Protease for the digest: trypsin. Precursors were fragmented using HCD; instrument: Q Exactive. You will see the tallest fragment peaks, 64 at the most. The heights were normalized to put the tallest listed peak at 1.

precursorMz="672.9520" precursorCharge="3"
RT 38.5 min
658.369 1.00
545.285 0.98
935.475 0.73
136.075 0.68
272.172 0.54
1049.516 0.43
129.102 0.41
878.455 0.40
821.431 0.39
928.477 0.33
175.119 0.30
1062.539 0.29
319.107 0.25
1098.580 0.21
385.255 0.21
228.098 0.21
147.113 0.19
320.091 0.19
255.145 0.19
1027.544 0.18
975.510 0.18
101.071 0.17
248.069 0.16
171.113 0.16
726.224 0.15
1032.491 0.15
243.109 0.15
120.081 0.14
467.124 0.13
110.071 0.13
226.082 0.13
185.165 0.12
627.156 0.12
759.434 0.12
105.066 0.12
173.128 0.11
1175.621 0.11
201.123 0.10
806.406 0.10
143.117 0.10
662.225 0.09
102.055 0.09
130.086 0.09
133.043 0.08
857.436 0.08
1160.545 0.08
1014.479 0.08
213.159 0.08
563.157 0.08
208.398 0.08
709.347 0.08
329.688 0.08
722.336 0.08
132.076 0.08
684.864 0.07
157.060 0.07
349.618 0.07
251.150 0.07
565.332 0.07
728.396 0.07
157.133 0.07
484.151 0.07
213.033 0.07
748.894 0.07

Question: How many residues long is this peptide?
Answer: Number of residues: 17.

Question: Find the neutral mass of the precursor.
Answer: Take the m/z, subtract 1.00728, multiply what remains by 3, and you get 2015.834 Da.

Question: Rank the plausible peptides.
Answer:
* GDM(ox)M(ox)C(cam)VNQNGGYLC(cam)IPR - 99%

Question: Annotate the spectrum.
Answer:
* 658.369 = y5
* 545.285 = y4
* 935.475 = y8
* 136.075 = imm. Y
* 272.172 = y2
* 1049.516 = y9
* 878.455 = y7
* 821.431 = y6
* 175.119 = y1
* 385.255 = y3
* 320.091 = b3
* 255.145 = y2-NH3
* 101.071 = imm. Q
* 726.224 = b6
* 1032.491 = y9-NH3
* 243.109 = int NQ
* 467.124 = b4
* 627.156 = b5
* 662.225 = b6-CH4SO
* 133.043 = imm. C(cam)
* 1160.545 = y10-NH3
* 563.157 = b5-CH4SO
* 329.688 = y5++